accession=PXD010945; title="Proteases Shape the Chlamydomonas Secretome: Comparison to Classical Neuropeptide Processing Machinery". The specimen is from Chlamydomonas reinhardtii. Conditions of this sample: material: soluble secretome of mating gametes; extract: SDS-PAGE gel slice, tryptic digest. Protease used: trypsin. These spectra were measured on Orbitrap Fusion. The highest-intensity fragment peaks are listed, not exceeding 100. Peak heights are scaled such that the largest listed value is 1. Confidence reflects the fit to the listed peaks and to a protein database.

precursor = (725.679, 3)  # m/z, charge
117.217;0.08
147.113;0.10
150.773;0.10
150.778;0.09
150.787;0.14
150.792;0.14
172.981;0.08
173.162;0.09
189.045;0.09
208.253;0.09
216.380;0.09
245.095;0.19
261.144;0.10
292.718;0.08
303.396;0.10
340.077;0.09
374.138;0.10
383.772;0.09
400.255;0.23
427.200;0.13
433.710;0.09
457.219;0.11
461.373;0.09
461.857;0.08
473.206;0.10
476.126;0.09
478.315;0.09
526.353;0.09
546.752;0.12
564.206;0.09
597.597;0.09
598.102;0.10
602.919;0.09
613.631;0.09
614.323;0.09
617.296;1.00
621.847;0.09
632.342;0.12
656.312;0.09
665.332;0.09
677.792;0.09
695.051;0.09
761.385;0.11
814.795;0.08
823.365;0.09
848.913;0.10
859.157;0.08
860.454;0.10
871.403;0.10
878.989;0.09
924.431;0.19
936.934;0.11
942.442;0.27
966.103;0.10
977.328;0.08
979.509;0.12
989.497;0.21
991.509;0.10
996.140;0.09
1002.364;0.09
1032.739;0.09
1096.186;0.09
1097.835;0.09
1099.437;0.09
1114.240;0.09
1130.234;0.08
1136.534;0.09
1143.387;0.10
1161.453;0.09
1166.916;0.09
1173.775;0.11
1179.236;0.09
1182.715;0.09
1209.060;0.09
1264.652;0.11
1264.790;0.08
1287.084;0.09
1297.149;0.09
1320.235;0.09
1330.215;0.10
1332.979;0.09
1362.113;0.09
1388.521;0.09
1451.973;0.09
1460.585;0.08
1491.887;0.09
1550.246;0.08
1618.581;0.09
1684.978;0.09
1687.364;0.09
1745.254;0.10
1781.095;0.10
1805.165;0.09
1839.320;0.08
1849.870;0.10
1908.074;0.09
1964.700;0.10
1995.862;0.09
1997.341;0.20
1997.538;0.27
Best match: AFHTAQQSAPM(+15.99)EVETMPGVK
Confidence in the match: 99%
Elemental formula: C93H147N25O31S2 | Backbone bonds with an ion: 11 of 19 | From protein: Histidinol dehydrogenase, chloroplastic (CHLRE_02g077350v5, A0A2K3E0A8) | Neutral mass: 2174.015 Da
Interpreted peaks:
- y_1, 147.113
- internal PM(+15.99)E, 374.138
- y_4, 400.255
- b_8-H2O²⁺, 427.200
- b_4, 457.219
- internal PM(+15.99)EV, 473.206
- y_11²⁺, 617.296
- y_6, 632.342
- b_6, 656.312
- y_7, 761.385
- y_8, 860.454
- b_8, 871.403
- b_9-H2O, 924.431
- b_9, 942.442
- y_9, 989.497
- y_10, 1136.534